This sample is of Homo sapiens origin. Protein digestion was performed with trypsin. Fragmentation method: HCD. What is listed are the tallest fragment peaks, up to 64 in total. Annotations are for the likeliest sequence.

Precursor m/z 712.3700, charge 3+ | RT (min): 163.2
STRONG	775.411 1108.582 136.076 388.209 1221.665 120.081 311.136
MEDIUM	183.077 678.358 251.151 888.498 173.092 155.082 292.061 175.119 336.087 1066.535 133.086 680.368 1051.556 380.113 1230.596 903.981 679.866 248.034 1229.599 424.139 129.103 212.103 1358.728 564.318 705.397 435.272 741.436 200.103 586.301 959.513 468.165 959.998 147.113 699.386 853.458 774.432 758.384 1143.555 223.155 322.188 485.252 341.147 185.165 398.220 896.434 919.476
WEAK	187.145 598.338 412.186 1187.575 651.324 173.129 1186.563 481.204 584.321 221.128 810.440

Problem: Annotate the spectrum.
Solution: 175.12 is y1 +R, 322.19 is y2 +F, 435.27 is y3 +L, 564.32 is y4 +Q(+0.98), 678.36 is y5 +N, 775.41 is y6 +P, 388.21 is y6^2, 888.50 is y7 +L, 1051.56 is y8 +Y, 1108.58 is y9 +G, 1221.67 is y10 +L, 1358.73 is y11 +H, 679.87 is y11^2, 853.46 is y14^2 +SFL, 903.98 is y15^2 +T, 758.38 is y6-NH3, 183.08 is b2-H2O, 311.14 is b3-H2O, 412.19 is b4-H2O, 896.43 is b8-H2O, 1066.54 is b10-H2O, 1229.60 is b11-H2O, 173.09 is a2, 200.10 is internal AQ, 212.10 is internal PN, 223.16 is internal LH-CO, 251.15 is internal LH, 341.15 is internal PNQ(+0.98), 398.22 is internal FLH, 485.25 is internal SFLH, 120.08 is F immonium, 136.08 is Y immonium, 680.37 is y11^2 M+1, 1230.60 is b11-H2O M+1

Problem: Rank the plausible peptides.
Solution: EAQTSFLHLGYLPNQ(+0.98)LFR
Reliability: 90%
Runners-up: EAQTSFLHLGYLPN(+0.98)QLFR (10%)
These differ only in where the modification sits.

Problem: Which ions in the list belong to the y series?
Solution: y1, y2, y3, y4, y5, y6, y7, y8, y9, y10, y11, y14 and y15.

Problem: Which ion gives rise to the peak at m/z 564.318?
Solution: m/z 564.318 corresponds to y4, i.e. the last 4 residues (QLFR), charge 1+.

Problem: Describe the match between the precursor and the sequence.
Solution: Compared with the calculated m/z (712.3689), the error amounts to +1.6 ppm.

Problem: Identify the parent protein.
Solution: ATP-dependent RNA helicase DDX1 (DDX1, Q92499), residues 721 to 738.